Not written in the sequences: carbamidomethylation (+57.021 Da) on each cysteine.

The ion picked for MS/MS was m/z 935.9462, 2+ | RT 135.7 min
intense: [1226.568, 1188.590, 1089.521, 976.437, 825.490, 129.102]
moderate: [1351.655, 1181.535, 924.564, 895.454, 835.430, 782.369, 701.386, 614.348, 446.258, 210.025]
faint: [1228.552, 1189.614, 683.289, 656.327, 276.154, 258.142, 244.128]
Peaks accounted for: 129.102 (y1-H2O), 244.128 (b2), 258.142 (y2-H2O), 276.154 (y2), 446.258 (y4), 614.348 (y6), 701.386 (y7), 782.369 (b6), 895.454 (b7), 976.437 (y9), 1089.521 (y10), 1188.590 (y11), 1351.655 (y12)
Best candidate: KDFEYVICDSPAGIEK
Estimated probability: 0.99
Modifications: only the fixed ones; Formula: C83H127N19O28S; Matched intensity: 56%; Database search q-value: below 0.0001; From protein: Septum site-determining protein MinD (minD, Q88M42); Position in protein: 111-126; Order not fixed by the main ion series: K1-D2, F3-E4, C8-D9, P11-A12, G13-I14, E15-K16

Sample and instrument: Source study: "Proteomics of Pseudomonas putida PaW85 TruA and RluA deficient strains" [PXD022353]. The material is from Pseudomonas putida KT2440. The sample was digested using trypsin. Tandem mass spectra were obtained on LTQ Orbitrap XL.